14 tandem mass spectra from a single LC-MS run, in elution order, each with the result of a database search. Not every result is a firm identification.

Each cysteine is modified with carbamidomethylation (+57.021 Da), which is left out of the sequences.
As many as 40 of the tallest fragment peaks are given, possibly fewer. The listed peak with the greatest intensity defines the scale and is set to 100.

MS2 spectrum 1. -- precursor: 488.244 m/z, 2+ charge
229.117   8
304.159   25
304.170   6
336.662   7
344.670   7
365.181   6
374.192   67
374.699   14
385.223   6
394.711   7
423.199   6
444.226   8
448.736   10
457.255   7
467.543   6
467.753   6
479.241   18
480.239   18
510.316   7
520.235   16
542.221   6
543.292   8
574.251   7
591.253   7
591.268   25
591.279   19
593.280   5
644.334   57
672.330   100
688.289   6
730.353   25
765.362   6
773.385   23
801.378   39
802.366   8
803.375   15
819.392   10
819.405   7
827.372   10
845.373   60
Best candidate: IDRASEER
Assignment confidence: secure
Explained peaks: [(229.117, "b2+"), (304.159, "y2+"), (365.181, "y6-H2O++"), (374.192, "y6++"), (385.223, "b3+"), (423.199, "y7-NH3++"), (479.241, "parent-H2O++"), (520.235, "y4+"), (543.292, "b5+"), (574.251, "y5-NH3+"), (591.268, "y5+"), (644.334, "a6+"), (672.330, "b6+"), (730.353, "y6-NH3+"), (801.378, "b7+"), (845.373, "y7-NH3+")]

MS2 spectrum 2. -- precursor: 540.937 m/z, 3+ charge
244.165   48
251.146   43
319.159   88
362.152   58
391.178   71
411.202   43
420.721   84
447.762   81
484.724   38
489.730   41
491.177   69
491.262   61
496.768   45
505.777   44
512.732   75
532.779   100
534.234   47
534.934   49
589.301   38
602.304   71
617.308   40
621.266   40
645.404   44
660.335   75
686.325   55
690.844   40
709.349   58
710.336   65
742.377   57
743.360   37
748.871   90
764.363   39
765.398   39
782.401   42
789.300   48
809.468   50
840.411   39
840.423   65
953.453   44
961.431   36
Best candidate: HLEEGSKPHSTVDGK
Assignment confidence: probable
Explained peaks: [(251.146, "b2+"), (319.159, "y3+"), (420.721, "y8++"), (534.934, "parent-H2O+++"), (709.349, "b13++"), (742.377, "y14++"), (743.360, "y7+"), (764.363, "b7-NH3+"), (840.423, "y8+")]

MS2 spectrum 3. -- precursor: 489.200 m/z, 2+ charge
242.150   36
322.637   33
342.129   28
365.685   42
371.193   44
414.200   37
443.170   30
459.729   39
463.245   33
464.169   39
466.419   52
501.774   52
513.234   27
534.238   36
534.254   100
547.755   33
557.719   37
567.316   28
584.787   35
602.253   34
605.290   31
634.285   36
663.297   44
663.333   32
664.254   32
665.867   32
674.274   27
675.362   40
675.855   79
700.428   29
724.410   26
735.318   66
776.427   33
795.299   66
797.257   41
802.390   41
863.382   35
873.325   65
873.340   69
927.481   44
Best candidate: NGGDGEWDK
Assignment confidence: uncertain
Explained peaks: [(634.285, "y5+")]

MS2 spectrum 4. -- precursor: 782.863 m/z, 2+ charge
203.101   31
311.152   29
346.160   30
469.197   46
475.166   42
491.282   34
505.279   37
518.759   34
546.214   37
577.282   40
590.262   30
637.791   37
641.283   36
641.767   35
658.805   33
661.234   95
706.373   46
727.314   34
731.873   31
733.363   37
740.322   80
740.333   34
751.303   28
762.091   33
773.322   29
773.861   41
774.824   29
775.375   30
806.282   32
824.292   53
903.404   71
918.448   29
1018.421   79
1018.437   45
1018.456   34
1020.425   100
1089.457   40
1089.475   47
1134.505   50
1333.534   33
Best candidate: IAVM[Oxidation]GCGQGGENLSR
Assignment confidence: uncertain
Explained peaks: [(773.861, "parent-H2O++"), (1134.505, "y11+")]

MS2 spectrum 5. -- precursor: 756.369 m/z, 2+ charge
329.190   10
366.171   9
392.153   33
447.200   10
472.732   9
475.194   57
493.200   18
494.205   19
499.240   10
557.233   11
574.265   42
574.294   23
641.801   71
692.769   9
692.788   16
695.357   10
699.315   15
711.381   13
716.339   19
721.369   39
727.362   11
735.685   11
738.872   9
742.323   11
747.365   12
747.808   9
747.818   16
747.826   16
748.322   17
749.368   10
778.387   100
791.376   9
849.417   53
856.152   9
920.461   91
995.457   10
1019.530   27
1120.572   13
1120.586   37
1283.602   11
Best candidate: NNYTVAAGFGSTPGR
Assignment confidence: secure
Explained peaks: [(329.190, "y3+"), (392.153, "b3+"), (475.194, "b4-H2O+"), (493.200, "b4+"), (574.265, "b5-H2O+"), (574.294, "y6+"), (716.339, "b7-H2O+"), (721.369, "y7+"), (747.365, "parent-H2O++"), (778.387, "y8+"), (791.376, "b8+"), (849.417, "y9+"), (920.461, "y10+"), (995.457, "b10+"), (1019.530, "y11+"), (1120.572, "y12+")]

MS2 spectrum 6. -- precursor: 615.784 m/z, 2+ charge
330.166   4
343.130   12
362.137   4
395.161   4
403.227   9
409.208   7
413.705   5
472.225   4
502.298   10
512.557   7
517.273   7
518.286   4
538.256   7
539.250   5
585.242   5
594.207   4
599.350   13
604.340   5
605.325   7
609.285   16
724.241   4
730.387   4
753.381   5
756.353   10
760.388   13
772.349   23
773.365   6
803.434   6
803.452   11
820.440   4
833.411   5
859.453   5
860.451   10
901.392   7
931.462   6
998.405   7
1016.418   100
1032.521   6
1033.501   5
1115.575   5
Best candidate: TIDEYAEDFK
Assignment confidence: secure
Explained peaks: [(330.166, "b3+"), (409.208, "y3+"), (538.256, "y4+"), (609.285, "y5+"), (772.349, "y6+"), (901.392, "y7+"), (998.405, "y8-H2O+"), (1016.418, "y8+")]

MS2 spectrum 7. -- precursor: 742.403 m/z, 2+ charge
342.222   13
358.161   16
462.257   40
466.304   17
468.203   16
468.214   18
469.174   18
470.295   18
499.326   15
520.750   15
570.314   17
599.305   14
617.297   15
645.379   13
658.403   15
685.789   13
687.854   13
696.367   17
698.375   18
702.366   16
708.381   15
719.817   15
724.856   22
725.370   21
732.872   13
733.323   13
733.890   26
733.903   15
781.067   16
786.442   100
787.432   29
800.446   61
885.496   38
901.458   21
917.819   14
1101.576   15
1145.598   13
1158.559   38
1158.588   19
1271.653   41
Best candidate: VIIDENPQLSDIK
Assignment confidence: probable
Explained peaks: [(358.161, "internal-IDE"), (462.257, "y4+"), (570.314, "b5+"), (733.890, "parent-NH3++"), (800.446, "y7+"), (1158.559, "y10+"), (1271.653, "y11+")]

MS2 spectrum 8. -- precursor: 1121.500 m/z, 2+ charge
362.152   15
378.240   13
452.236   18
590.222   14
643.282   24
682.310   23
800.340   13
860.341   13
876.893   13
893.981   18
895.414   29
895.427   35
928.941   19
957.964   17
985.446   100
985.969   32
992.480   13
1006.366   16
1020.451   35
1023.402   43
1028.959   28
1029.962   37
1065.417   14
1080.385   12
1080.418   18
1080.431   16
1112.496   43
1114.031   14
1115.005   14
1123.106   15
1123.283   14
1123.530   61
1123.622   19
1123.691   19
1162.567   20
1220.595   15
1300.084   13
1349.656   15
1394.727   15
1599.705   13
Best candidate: ANSPCLGCYGPAVNVDDYAAK
Assignment confidence: probable
Explained peaks: [(643.282, "b6+"), (682.310, "y6+"), (860.341, "b8+"), (895.414, "y8+"), (985.446, "y18++"), (1006.366, "b9-NH3+"), (1020.451, "y19-NH3++"), (1023.402, "b9+"), (1028.959, "y19++"), (1080.418, "b10+"), (1112.496, "parent-H2O++"), (1162.567, "y11+"), (1599.705, "y15+")]

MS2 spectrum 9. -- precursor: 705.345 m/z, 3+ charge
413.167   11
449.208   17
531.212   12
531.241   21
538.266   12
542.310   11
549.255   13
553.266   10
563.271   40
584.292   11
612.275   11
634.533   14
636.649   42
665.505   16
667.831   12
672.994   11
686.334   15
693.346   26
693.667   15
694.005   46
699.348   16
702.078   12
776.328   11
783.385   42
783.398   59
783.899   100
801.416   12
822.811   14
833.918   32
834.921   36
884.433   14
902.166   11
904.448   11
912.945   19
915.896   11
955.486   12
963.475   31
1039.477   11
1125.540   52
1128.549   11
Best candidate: STTGTTPVMIPENVICEHK
Assignment confidence: probable
Explained peaks: [(531.241, "b6-H2O+"), (549.255, "b6+"), (563.271, "y9++"), (686.334, "y5+"), (699.348, "parent-H2O+++"), (783.398, "y13++"), (783.899, "y13++ isotope"), (833.918, "y14++"), (884.433, "y15++"), (904.448, "y16-NH3++"), (912.945, "y16++"), (963.475, "y17++"), (1125.540, "y9+")]

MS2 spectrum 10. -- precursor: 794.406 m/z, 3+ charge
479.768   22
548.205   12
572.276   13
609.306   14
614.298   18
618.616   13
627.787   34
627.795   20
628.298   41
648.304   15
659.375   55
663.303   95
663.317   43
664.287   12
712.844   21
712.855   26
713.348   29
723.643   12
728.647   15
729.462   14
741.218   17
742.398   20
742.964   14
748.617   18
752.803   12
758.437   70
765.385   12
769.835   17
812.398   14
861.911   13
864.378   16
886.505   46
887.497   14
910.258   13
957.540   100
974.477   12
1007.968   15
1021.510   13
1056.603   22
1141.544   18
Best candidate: YVNDRSEYINAVAQVQEAALK
Assignment confidence: probable
Explained peaks: [(627.795, "b10++"), (648.304, "b5+"), (659.375, "y6+"), (663.303, "b11++"), (712.844, "b12++"), (713.348, "b12++ isotope"), (758.437, "y7+"), (812.398, "b14++"), (861.911, "b15++"), (864.378, "b7+"), (886.505, "y8+"), (957.540, "y9+"), (1056.603, "y10+")]

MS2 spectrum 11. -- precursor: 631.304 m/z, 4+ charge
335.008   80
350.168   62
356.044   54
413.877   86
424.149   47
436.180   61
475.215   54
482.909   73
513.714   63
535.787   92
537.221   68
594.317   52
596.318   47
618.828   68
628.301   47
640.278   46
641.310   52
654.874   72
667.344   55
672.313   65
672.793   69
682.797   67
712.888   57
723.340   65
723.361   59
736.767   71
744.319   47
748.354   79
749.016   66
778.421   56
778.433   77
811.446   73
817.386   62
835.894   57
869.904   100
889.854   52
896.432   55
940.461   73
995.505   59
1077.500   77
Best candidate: VYLDHSAYQIMMEYALAHPNR
Assignment confidence: probable
Explained peaks: [(475.215, "b8++"), (594.317, "y5+"), (628.301, "b5+"), (723.361, "y12++"), (778.433, "y7+"), (1077.500, "b9+")]

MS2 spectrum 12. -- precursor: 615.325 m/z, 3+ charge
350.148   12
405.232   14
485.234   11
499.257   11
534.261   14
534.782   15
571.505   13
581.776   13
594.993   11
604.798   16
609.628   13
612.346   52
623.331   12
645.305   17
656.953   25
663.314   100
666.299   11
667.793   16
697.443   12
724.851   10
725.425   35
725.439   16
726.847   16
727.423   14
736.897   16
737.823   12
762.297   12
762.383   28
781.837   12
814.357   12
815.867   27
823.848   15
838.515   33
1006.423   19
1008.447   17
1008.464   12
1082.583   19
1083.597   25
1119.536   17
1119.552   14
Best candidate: ERVNLLLDEVEMLDR
Assignment confidence: secure
Explained peaks: [(499.257, "b4+"), (612.346, "b5+"), (645.305, "y5-H2O+"), (663.314, "y5+"), (725.425, "b6+"), (762.383, "y6+"), (838.515, "b7+"), (1082.583, "b9+"), (1119.536, "y9+")]

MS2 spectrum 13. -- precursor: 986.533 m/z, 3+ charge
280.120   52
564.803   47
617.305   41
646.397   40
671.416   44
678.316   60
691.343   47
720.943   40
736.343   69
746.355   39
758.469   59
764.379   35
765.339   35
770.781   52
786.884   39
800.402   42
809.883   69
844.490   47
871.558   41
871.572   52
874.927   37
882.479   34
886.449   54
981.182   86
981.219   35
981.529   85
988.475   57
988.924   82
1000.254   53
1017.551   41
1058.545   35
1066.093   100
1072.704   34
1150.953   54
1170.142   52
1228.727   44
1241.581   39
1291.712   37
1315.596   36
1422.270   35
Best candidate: NYTIQAHPAETEYVIDQIILEQIKK
Assignment confidence: probable
Explained peaks: [(678.316, "b12++"), (691.343, "b6+"), (758.469, "y6+"), (871.558, "y7+"), (981.529, "y16++"), (1422.270, "y24++")]

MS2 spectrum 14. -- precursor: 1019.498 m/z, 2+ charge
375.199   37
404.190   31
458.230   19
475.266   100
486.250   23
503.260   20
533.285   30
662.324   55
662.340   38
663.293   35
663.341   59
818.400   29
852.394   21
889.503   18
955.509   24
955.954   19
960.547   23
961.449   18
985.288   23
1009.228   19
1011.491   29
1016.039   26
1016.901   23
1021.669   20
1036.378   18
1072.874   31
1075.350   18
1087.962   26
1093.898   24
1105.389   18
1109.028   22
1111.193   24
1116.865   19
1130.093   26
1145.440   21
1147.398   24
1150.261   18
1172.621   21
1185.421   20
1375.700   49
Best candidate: GAGAFVCGEETALIESIEGK
Assignment confidence: probable
Explained peaks: [(375.199, "internal-GAFV"), (404.190, "b5+"), (475.266, "a6+"), (503.260, "b6+"), (533.285, "y5+"), (662.340, "y6+"), (663.293, "b7+"), (1172.621, "y11-NH3+"), (1375.700, "y13+")]

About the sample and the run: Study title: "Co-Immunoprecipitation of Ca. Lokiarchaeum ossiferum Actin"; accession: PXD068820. Source species: Candidatus Lokiarchaeum ossiferum. Mild formaldehyde crosslinking, detergent lysis, anti-Lokiactin or IgG magnetic-bead IP; on-bead LysC/trypsin digestion, C18 StageTips; nanoLC (Aurora C18, 60 min gradient) on timsTOF HT in DDA-PASEF mode; FragPipe label-free quantification. Conditions of this sample: material: formaldehyde-crosslinked cell lysate; treatment: IgG beads (control); extract: immunoprecipitation, on-bead digest. The digestion used trypsin. The instrument in this experiment was timsTOF HT.